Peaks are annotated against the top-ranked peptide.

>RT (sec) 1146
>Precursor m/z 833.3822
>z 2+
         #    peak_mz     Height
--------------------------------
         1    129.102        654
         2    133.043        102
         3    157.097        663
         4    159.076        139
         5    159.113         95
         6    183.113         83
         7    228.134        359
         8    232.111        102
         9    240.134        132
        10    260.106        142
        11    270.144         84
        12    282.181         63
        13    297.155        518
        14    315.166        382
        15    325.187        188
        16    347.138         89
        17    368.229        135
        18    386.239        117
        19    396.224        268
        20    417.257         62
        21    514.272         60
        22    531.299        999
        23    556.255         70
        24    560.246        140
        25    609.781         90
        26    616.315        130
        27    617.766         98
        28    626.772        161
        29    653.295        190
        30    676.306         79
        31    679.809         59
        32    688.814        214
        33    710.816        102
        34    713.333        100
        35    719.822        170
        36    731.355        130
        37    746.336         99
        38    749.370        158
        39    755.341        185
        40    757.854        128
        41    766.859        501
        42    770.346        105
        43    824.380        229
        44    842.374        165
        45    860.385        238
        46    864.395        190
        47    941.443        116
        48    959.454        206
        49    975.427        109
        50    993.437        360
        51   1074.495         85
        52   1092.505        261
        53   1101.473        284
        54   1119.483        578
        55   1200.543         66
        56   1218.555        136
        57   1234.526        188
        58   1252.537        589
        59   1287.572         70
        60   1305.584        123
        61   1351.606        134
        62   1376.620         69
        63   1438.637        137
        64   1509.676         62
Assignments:
| m/z | ion |
|---|---|
| 417.257 | y3 |
| 531.299 | y4 |
| 749.370 | y5 |
| 864.395 | y6 |
| 993.437 | y7 |
| 1092.505 | y8 |
| 1252.537 | y9 |
| 626.772 | y9²⁺ |
| 1351.606 | y10 |
| 676.306 | y10²⁺ |
| 1438.637 | y11 |
| 719.822 | y11²⁺ |
| 1509.676 | y12 |
| 755.341 | y12²⁺ |
| 157.097 | b2 |
| 228.134 | b3 |
| 315.166 | b4 |
| 514.272 | y4-NH3 |
| 975.427 | y7-H2O |
| 1074.495 | y8-H2O |
| 1234.526 | y9-H2O |
| 617.766 | y9-H2O²⁺ |
| 710.816 | y11-H2O²⁺ |
| 746.336 | y12-H2O²⁺ |
| 297.155 | b4-H2O |
| 396.224 | b5-H2O |
| 556.255 | b6-H2O |
| 129.102 | a2 |
| 824.380 | p-H2O²⁺ |
| 159.076 | AS internal |
| 232.111 | VC[+57.0215]-CO internal |
| 260.106 | VC[+57.0215] internal |
| 347.138 | SVC[+57.0215] internal |
| 133.043 | immonium C(cam) |
Sequence: GVASVC[+57.0215]VEDW[+31.9898]NNRK
Confidence: 0.90
Mods: carbamidomethylation on C6 and dioxidation on W10; Theoretical neutral mass: 1664.7577 Da; Matched intensity: 63%; Bonds covered: 10 of 13; Protein: Immunoglobulin heavy constant mu (Ighm, P01872); Taxon: Mus musculus; Residues whose order the peaks leave open: G1-V2, N12-K14

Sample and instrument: Source organism: Mus musculus. Sample conditions: material: blood plasma. Digestion: trypsin. The experiment used HCD for fragmentation.